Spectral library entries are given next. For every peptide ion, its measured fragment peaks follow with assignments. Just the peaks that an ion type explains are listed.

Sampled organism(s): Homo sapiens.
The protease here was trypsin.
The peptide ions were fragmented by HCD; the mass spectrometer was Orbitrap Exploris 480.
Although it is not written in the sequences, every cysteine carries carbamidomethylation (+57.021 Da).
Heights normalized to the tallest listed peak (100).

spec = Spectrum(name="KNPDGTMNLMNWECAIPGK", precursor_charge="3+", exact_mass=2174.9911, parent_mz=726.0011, data=[(129.102, 30, "y(1)-H2O"), (147.113, 16, "y(1)"), (159.091, 12, "immonium W"), (204.134, 14, "y(2)"), (301.186, 100, "y(3)"), (645.339, 9, "y(6)"), (701.815, 8, "b(12)++"), (774.389, 12, "y(7)"), (858.375, 18, "b(8)"), (861.399, 9, "y(15)++"), (960.462, 9, "y(8)"), (971.458, 12, "b(9)"), (972.461, 13, "b(9) M+1"), (1216.534, 9, "b(11)")])
Chance of being right: 99%

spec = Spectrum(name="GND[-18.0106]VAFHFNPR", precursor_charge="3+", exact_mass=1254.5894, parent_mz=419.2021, data=[(110.071, 42, "immonium H"), (120.080, 36, "immonium F"), (154.061, 6, "b(2)-H2O"), (155.045, 2, "b(2)-NH3"), (172.071, 2, "b(2)"), (175.118, 8, "y(1)"), (191.117, 15, "internal AF-CO"), (219.112, 3, "internal AF"), (252.061, 7, "b(3)-NH3"), (255.143, 6, "y(2)-NH3"), (257.139, 7, "internal FH-CO"), (269.084, 4, "b(3)"), (272.170, 16, "y(2)"), (285.133, 16, "internal FH"), (335.673, 100, "y(5)++"), (351.129, 4, "b(4)-NH3"), (356.171, 14, "internal AFH"), (369.189, 3, "y(3)-NH3"), (386.213, 20, "y(3)"), (409.206, 33, "y(6)++"), (422.165, 2, "b(5)-NH3"), (432.204, 2, "internal FHF"), (444.725, 67, "y(7)++"), (494.260, 9, "y(8)++"), (503.237, 2, "internal AFHF"), (533.280, 90, "y(4)"), (541.240, 3, "b(10)++"), (591.274, 7, "y(10)-NH3++"), (653.313, 2, "y(5)-NH3"), (670.338, 43, "y(5)"), (817.405, 11, "y(6)"), (888.443, 5, "y(7)")])
Chance of being right: 90%